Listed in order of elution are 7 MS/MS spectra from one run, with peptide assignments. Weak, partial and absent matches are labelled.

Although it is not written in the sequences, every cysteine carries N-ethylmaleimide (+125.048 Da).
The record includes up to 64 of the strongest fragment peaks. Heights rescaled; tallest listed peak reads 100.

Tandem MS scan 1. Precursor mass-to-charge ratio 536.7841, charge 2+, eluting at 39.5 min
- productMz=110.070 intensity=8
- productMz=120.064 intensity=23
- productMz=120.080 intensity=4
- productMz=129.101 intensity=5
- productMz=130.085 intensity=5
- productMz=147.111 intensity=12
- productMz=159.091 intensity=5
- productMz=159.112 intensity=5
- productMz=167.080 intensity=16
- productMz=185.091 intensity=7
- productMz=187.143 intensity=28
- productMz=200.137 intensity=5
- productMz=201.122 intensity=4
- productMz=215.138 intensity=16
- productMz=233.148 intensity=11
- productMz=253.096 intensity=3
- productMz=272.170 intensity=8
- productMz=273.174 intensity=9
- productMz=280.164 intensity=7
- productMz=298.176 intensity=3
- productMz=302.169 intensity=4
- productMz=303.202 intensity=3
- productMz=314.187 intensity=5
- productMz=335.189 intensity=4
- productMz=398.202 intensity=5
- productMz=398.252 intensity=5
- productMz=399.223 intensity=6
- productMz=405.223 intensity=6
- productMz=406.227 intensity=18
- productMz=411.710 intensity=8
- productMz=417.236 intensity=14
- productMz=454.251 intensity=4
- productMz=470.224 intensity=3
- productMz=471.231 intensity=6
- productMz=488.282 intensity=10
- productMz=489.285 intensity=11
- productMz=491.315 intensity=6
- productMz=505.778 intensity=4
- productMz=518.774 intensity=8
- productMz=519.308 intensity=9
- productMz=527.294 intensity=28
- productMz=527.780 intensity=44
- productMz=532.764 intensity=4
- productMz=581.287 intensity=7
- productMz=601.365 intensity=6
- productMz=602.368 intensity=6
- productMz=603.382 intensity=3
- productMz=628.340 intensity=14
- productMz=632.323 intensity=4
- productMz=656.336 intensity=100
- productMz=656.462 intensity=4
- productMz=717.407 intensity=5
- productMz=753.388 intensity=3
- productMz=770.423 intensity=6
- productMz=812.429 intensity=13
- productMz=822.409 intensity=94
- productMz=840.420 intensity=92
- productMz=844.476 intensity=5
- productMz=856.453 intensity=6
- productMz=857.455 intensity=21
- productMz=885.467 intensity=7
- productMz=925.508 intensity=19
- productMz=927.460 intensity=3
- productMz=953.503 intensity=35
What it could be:
1) RGIAEEPSLT	0.99
Intensity explained: 67%
Order taken from the database: R1-A4
Fragment matches: 120.06 -> y1 | 167.08 -> internal PS-H2O | 185.09 -> internal PS | 201.12 -> internal SL | 215.14 -> y2-H2O | 233.15 -> y2 | 280.16 -> internal PSL-H2O | 298.18 -> internal PSL | 302.17 -> y3-H2O | 398.25 -> b4 | 399.22 -> y4-H2O | 411.71 -> b8-H2O 2+ | 417.24 -> y4 | 527.29 -> b5 | 527.78 -> precursor-H2O 2+ | 628.34 -> a6 | 656.34 -> b6 | 753.39 -> b7 | 812.43 -> a8 | 822.41 -> b8-H2O | 840.42 -> b8 | 925.51 -> a9 | 953.50 -> b9

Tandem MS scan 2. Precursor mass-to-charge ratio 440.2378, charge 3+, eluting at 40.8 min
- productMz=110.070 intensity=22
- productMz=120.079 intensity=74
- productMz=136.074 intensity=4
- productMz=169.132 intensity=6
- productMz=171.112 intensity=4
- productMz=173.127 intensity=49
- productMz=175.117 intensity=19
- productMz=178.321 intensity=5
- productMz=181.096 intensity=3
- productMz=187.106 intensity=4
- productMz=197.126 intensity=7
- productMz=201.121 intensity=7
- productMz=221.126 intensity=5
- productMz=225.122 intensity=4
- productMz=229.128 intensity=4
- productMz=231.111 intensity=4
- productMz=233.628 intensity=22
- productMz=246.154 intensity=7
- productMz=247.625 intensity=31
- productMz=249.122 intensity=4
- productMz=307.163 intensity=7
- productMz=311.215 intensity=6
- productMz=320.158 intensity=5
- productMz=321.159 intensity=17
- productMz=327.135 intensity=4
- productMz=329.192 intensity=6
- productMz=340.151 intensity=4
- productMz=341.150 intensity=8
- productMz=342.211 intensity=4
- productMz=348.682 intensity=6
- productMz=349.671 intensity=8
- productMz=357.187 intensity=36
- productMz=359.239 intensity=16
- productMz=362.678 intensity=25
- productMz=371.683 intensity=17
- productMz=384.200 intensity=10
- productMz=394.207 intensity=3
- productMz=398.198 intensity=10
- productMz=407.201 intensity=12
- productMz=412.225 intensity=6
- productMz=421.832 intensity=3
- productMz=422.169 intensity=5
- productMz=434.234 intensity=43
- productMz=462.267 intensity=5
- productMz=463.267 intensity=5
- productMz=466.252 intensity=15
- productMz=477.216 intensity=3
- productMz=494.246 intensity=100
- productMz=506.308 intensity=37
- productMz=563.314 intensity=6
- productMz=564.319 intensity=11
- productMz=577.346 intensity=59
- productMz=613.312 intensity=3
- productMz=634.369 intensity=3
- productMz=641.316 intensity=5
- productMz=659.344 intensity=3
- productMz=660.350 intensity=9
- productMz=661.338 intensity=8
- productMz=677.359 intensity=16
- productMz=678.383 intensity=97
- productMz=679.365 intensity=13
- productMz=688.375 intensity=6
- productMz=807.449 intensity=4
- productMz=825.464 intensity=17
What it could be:
1) RAEHFTAFLAR	0.99
Intensity explained: 72%
Order taken from the database: R1-E3
Fragment matches: 110.07 -> imm. H | 120.08 -> imm. F | 175.12 -> y1 | 221.13 -> internal FT-CO | 229.13 -> y2-NH3 | 231.11 -> internal FT-H2O | 246.15 -> y2 | 247.63 -> b4 2+ | 249.12 -> internal FT | 320.16 -> internal FTA | 321.16 -> b5 2+ | 329.19 -> a3 | 342.21 -> y3-NH3 | 357.19 -> b3 | 359.24 -> y3 | 362.68 -> b6-H2O 2+ | 371.68 -> b6 2+ | 398.20 -> b7-H2O 2+ | 407.20 -> b7 2+ | 434.23 -> precursor-H2O 3+ | 466.25 -> a4 | 477.22 -> b4-NH3 | 494.25 -> b4 | 506.31 -> y4 | 577.35 -> y5 | 641.32 -> b5 | 678.38 -> y6 | 807.45 -> y7-H2O | 825.46 -> y7

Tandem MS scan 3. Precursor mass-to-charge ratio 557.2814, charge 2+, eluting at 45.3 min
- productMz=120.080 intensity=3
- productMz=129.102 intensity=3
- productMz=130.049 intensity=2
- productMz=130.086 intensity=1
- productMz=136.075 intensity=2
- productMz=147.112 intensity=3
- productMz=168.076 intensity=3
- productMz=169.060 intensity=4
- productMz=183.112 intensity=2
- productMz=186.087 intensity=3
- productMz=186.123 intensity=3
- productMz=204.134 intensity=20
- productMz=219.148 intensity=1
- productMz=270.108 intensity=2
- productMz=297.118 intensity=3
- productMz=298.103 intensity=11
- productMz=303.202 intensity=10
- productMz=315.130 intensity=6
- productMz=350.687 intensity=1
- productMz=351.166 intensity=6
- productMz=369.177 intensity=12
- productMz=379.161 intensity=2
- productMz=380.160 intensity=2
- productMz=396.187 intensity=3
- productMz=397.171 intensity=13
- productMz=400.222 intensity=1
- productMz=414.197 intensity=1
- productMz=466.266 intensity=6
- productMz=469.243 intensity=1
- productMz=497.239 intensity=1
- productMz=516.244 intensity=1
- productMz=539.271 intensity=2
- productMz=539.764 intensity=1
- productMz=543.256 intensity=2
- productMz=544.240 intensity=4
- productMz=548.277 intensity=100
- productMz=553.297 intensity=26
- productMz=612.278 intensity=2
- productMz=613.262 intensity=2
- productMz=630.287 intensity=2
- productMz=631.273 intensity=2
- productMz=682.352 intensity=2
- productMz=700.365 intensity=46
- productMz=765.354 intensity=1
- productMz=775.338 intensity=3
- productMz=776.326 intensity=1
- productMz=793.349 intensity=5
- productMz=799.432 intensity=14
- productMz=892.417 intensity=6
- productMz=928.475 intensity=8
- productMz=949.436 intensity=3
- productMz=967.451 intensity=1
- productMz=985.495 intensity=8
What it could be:
1) QGEVFSYVGK	0.99
Intensity explained: 88%
Order taken from the database: none
Fragment matches: 120.08 -> imm. F | 129.10 -> y1-H2O | 130.09 -> y1-NH3 | 136.08 -> imm. Y | 147.11 -> y1 | 168.08 -> b2-H2O | 169.06 -> b2-NH3 | 186.09 -> b2 | 186.12 -> y2-H2O | 204.13 -> y2 | 297.12 -> b3-H2O | 298.10 -> b3-NH3 | 303.20 -> y3 | 315.13 -> b3 | 350.69 -> y6 2+ | 396.19 -> b4-H2O | 397.17 -> b4-NH3 | 400.22 -> y7 2+ | 414.20 -> b4 | 466.27 -> y4 | 497.24 -> internal VFSY | 543.26 -> b5-H2O | 544.24 -> b5-NH3 | 548.28 -> precursor-H2O 2+ | 553.30 -> y5 | 630.29 -> b6-H2O | 631.27 -> b6-NH3 | 682.35 -> y6-H2O | 700.37 -> y6 | 793.35 -> b7-H2O | 799.43 -> y7 | 892.42 -> b8-H2O | 928.48 -> y8 | 949.44 -> b9-H2O | 967.45 -> b9 | 985.50 -> y9

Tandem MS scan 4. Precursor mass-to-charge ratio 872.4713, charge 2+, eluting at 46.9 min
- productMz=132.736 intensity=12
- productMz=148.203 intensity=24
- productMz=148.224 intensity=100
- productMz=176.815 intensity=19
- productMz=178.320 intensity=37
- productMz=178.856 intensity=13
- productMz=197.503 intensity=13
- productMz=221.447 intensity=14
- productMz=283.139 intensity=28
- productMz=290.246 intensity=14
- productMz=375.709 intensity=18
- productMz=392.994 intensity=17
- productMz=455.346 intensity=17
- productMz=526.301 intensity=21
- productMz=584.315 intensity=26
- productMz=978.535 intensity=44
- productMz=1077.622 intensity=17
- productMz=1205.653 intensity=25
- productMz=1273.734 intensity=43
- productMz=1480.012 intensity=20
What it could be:
1) STPANPVVPVANAPPGAGK	0.60
Fragment matches: 283.14 -> internal PAN | 526.30 -> y6 | 978.54 -> y11 | 1077.62 -> y12 | 1273.73 -> y14

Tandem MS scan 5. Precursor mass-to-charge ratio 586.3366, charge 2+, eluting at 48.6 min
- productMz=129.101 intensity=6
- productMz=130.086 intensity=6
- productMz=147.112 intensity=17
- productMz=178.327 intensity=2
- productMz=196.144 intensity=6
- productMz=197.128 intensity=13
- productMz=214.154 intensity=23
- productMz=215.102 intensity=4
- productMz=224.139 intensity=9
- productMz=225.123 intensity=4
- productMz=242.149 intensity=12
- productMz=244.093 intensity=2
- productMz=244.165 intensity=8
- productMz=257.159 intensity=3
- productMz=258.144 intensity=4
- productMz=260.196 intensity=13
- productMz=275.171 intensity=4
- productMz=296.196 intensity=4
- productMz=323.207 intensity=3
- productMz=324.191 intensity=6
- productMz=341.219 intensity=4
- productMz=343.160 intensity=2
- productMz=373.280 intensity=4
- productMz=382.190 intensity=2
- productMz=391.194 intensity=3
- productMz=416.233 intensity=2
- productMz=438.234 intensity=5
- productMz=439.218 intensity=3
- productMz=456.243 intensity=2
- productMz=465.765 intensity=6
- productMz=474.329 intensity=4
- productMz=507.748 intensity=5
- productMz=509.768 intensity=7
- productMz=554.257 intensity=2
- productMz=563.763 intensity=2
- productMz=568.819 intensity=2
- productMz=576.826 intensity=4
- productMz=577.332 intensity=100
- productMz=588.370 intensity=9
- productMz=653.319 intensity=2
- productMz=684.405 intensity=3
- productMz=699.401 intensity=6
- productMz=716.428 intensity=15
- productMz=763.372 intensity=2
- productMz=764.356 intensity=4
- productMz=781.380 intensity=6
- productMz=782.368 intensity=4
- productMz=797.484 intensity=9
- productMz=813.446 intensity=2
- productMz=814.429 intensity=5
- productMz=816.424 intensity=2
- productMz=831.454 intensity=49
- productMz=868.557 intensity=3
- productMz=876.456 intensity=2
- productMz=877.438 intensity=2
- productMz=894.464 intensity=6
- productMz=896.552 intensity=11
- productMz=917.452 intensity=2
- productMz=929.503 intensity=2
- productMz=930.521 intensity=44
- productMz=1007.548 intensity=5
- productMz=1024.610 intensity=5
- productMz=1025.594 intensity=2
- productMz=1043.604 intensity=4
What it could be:
1) QLVDQNTILK	0.99
Intensity explained: 77%
Order taken from the database: none
Fragment matches: 129.10 -> y1-H2O | 130.09 -> y1-NH3 | 147.11 -> y1 | 214.15 -> a2 | 215.10 -> internal VD | 224.14 -> b2-H2O | 225.12 -> b2-NH3 | 242.15 -> b2 | 244.09 -> internal DQ | 260.20 -> y2 | 323.21 -> b3-H2O | 324.19 -> b3-NH3 | 341.22 -> b3 | 343.16 -> internal VDQ | 373.28 -> y3 | 416.23 -> y7 2+ | 438.23 -> b4-H2O | 439.22 -> b4-NH3 | 456.24 -> b4 | 465.77 -> y8 2+ | 474.33 -> y4 | 577.33 -> precursor-H2O 2+ | 588.37 -> y5 | 699.40 -> y6-NH3 | 716.43 -> y6 | 781.38 -> b7-H2O | 782.37 -> b7-NH3 | 813.45 -> y7-H2O | 814.43 -> y7-NH3 | 831.45 -> y7 | 894.46 -> b8-H2O | 930.52 -> y8 | 1007.55 -> b9-H2O | 1025.59 -> y9-H2O | 1043.60 -> y9

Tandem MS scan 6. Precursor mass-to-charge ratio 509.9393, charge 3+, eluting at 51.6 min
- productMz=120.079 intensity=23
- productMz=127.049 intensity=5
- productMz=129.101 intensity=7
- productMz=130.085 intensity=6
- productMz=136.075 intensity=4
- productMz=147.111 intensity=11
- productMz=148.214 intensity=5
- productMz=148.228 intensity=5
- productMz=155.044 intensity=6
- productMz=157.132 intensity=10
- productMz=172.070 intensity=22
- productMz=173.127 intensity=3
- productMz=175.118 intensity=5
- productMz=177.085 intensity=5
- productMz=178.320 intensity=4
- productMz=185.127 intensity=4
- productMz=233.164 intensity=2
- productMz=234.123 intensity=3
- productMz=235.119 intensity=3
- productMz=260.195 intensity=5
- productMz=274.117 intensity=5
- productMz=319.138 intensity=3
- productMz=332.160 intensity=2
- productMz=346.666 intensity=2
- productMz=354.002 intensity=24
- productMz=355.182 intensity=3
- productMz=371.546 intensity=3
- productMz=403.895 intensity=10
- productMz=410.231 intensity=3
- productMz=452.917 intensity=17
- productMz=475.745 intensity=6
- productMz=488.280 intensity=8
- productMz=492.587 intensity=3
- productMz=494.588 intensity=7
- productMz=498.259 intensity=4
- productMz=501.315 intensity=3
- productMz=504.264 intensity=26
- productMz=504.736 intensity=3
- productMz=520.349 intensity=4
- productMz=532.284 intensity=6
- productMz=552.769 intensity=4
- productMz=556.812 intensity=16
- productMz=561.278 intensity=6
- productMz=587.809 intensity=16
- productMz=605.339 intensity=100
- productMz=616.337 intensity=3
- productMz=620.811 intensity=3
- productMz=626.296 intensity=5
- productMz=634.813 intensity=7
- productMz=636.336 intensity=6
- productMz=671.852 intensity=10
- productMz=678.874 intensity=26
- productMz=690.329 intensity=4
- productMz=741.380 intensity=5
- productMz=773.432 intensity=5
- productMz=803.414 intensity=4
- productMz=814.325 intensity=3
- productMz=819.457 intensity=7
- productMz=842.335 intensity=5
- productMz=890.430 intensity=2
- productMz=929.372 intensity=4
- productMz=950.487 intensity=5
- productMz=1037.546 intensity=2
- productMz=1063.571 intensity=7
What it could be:
1) GNFPHRPSDLFLK	0.99
Intensity explained: 63%
Order taken from the database: G1-N2, P7-D9
Fragment matches: 120.08 -> imm. F | 129.10 -> y1-H2O | 130.09 -> y1-NH3 | 147.11 -> y1 | 155.04 -> b2-NH3 | 172.07 -> b2 | 235.12 -> internal PH | 260.20 -> y2 | 319.14 -> b3 | 346.67 -> b6-NH3 2+ | 355.18 -> b6 2+ | 403.90 -> y10 3+ | 410.23 -> y7 2+ | 452.92 -> y11 3+ | 488.28 -> y8 2+ | 504.26 -> precursor-NH3 3+ | 504.74 -> b9 2+ | 520.35 -> y4 | 552.77 -> b10-NH3 2+ | 556.81 -> y9 2+ | 561.28 -> b10 2+ | 605.34 -> y10 2+ | 626.30 -> b11-NH3 2+ | 634.81 -> b11 2+ | 678.87 -> y11 2+ | 690.33 -> internal PHRPSD | 819.46 -> y7

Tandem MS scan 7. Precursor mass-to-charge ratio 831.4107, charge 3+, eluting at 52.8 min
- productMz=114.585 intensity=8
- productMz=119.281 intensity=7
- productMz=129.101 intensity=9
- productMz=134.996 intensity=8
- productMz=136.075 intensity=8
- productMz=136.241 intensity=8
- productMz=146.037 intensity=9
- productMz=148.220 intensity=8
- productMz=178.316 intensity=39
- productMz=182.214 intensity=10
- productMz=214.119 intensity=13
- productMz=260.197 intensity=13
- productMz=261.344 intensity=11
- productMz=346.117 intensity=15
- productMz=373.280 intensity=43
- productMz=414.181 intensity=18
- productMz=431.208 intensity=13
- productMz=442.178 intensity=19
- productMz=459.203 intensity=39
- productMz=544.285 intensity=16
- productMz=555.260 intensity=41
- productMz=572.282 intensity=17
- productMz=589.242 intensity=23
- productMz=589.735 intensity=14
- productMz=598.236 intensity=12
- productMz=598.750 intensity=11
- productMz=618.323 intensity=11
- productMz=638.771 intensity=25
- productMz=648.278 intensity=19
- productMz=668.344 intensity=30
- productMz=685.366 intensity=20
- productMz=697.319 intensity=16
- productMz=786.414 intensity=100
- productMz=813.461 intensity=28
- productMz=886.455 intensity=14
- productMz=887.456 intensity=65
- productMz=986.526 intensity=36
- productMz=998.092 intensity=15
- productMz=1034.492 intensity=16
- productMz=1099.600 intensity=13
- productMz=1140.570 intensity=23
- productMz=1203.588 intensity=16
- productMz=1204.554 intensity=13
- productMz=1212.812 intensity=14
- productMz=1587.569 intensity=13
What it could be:
1) YM[Oxidation]HYSPQNASVVLVTPAPGTSTR	0.90
Intensity explained: 35%
Order taken from the database: Y1-S10, P16-A17, P18-R23
Fragment matches: 136.08 -> imm. Y | 589.24 -> b10-H2O 2+ | 589.74 -> b10-NH3 2+ | 598.24 -> b10 2+ | 618.32 -> y6 | 638.77 -> b11-H2O 2+ | 697.32 -> b12 2+ | 786.41 -> y8 | 887.46 -> y9 | 986.53 -> y10 | 1099.60 -> y11

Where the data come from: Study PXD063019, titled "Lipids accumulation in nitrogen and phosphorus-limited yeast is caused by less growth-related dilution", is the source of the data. Organisms in this study: Yarrowia lipolytica and Rhodotorula toruloides. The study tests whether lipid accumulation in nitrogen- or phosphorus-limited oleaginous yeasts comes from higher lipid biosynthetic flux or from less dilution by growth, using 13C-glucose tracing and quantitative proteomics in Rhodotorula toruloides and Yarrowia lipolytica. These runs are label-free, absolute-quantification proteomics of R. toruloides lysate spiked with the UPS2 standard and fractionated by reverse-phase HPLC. Peptides were generated by digestion with trypsin. MS/MS fragmentation: HCD.